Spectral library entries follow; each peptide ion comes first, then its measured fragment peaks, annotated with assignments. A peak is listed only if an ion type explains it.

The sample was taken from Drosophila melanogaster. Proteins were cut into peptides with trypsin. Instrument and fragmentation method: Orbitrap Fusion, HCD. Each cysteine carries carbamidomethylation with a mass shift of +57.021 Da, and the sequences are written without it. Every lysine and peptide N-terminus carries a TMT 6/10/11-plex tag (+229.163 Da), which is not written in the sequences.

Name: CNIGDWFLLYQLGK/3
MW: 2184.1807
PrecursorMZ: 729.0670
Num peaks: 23
120.081 87 immonium F
136.076 42 immonium Y
159.091 55 immonium W
230.169 24 intact tag
292.129 9 YQ internal
376.275 23 y1
390.201 5 b1
433.297 78 y2
504.244 10 b2
546.381 40 y3
617.328 7 b3
657.415 12 y4-NH3
674.350 6 b4
674.441 18 y4
789.376 100 b5
837.503 15 y5
947.460 5 a6
975.455 56 b6
1094.530 5 a7
1122.523 29 b7
1123.528 38 b7 M+1
1235.609 11 b8
1236.610 16 b8 M+1
Estimated probability: 0.99

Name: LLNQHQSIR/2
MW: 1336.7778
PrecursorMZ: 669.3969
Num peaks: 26
110.071 42 immonium H
158.092 13 y1-NH3
175.118 35 y1
230.170 100 intact tag
266.124 19 QH internal
288.203 6 y2
315.259 18 a1
343.254 29 b1
375.235 7 y3
418.251 11 b5++
456.338 19 b2
482.281 17 b6++
493.251 5 LNQH internal
503.292 17 y4
516.794 8 b7-H2O++
525.798 12 b7++
570.380 16 b3
640.353 13 y5
660.881 5 prec-NH3++
698.440 38 b4
768.412 9 y6
807.507 13 a5
835.498 20 b5
865.428 5 y7-NH3
882.450 27 y7
995.535 31 y8
Estimated probability: 0.99